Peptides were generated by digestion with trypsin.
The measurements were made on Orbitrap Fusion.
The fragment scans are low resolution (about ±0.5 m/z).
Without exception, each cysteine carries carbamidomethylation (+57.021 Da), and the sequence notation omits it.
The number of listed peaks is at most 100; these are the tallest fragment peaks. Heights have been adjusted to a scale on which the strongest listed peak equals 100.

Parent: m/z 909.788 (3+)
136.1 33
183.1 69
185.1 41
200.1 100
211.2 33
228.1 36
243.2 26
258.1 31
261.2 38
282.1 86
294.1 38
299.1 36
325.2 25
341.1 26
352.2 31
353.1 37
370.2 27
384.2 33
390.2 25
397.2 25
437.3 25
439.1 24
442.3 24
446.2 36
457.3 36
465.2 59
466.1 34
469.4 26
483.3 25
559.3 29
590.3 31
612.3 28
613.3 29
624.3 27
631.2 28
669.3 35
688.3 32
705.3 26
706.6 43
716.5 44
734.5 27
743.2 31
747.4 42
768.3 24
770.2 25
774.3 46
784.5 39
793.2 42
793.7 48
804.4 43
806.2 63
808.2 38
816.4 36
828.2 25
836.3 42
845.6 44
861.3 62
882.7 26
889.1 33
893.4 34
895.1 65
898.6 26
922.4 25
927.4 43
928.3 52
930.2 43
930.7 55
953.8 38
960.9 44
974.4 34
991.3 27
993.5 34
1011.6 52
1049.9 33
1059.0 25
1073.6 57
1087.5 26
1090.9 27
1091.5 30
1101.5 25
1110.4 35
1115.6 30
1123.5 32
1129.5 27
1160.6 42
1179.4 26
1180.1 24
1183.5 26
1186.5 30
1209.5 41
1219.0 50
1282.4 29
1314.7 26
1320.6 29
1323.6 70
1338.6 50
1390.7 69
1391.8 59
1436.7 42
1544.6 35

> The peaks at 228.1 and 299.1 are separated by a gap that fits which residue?
For a gap of 71.0, the match is alanine (A), with residue mass 71.0.

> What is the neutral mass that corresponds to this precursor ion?
Applying (m/z − 1.00728) × 3 yields 2726.342 Da.

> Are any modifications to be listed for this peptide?
Affirmative: oxidation on M6 and oxidation on M21.

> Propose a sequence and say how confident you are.
- QVAAIM[Oxidation]LEALQGEGGIRPGDM[Oxidation]TYFK 0.99

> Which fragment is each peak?
294.1 -> y2 | 457.3 -> y3 | 705.3 -> y5 | 974.4 -> y8 | 836.3 -> y15(2+) | 893.4 -> y16(2+) | 928.3 -> y17(2+) | 993.5 -> y18(2+) | 1049.9 -> y19(2+) | 1123.5 -> y20(2+) | 1179.4 -> y21(2+) | 228.1 -> b2 | 299.1 -> b3 | 370.2 -> b4 | 483.3 -> b5 | 200.1 -> a2 | 439.1 -> y3-18 or y7(2+) | 612.3 -> b6-18 or b12-18(2+) | 136.1 -> imm(Y)

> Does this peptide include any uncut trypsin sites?
Count: 0.

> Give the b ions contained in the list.
b2, b3, b4 and b5.

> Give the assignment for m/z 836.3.
Assignment for m/z 836.3: y15(2+), i.e. the last 15 residues (QGEGGIRPGDMTYFK), charge 2+.

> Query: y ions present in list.
y2, y3, y5, y8, y15, y16, y17, y18, y19, y20 and y21.